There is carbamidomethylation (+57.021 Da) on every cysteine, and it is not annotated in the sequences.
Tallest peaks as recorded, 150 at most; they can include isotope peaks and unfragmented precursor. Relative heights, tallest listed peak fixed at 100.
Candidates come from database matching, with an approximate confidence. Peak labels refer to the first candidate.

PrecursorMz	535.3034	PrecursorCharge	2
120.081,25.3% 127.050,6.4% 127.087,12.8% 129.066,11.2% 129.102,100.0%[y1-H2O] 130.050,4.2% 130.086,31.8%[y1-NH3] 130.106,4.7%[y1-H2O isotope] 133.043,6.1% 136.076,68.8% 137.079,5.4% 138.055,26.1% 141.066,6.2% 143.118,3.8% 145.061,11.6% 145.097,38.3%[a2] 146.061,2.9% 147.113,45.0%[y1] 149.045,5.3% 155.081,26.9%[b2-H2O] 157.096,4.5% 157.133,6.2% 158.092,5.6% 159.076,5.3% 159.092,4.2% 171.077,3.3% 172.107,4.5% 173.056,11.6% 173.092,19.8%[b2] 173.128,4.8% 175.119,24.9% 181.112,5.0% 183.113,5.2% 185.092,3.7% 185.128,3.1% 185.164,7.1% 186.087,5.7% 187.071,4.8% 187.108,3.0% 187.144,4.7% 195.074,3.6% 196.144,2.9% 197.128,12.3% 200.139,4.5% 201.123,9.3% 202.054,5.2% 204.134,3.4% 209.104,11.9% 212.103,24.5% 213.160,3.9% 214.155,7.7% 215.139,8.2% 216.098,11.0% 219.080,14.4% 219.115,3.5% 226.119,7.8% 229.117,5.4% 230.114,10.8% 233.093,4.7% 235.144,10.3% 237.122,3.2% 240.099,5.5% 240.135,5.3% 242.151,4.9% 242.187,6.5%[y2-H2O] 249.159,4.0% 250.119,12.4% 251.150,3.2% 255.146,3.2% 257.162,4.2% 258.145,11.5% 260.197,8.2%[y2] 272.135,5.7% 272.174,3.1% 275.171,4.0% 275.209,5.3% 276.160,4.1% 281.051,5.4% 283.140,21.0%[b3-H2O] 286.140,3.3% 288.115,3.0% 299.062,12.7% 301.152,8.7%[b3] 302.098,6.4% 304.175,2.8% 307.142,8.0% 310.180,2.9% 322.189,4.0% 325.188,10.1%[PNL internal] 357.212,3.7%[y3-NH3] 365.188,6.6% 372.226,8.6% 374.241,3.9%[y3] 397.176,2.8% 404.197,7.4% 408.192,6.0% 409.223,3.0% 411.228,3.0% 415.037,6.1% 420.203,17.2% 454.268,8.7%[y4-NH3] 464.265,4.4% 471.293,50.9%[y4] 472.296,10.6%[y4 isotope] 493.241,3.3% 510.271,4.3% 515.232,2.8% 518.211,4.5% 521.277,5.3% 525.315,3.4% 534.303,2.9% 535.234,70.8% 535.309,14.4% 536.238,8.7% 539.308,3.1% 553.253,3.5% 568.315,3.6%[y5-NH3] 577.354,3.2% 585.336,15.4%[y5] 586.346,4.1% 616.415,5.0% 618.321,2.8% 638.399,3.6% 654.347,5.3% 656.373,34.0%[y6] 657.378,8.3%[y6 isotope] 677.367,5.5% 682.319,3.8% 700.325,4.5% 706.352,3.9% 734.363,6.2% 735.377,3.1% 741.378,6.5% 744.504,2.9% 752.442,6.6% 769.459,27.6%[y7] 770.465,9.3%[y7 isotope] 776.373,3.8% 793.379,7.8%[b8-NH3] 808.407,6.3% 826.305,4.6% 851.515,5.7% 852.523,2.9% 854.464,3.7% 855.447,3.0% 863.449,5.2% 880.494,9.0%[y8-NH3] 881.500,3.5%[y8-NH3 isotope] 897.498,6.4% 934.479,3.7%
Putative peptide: ATQLANPNLK (prob. 99%)
Molecular formula: C46H80N14O15 | Precursor error: -0.5 ppm | Residues whose order the peaks leave open: A1-T2

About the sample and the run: Digestion protease: trypsin. The mass spectrometer used was Q Exactive HF, with HCD as the fragmentation method.